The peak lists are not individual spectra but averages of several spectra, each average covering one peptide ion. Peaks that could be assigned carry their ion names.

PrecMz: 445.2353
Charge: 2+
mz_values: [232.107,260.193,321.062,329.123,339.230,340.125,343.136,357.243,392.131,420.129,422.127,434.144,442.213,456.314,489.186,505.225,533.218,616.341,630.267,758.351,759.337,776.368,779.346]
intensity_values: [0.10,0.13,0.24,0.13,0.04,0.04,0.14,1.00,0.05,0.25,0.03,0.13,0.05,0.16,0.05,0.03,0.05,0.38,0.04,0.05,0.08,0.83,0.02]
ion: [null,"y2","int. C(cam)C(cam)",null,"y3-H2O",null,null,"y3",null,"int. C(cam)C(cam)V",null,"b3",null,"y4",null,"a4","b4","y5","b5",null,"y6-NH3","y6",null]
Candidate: IC(cam)C(cam)VPLK
Estimated confidence: 0.99
Not ruled out: n/a
PTMs: carbamidomethylation on C2 and carbamidomethylation on C3
Theoretical neutral mass: 888.4561 Da
Explained intensity: 84%
Bonds covered: 5 of 6

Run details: The biological source of the sample is Zea mays. Peptide fragmentation: CID.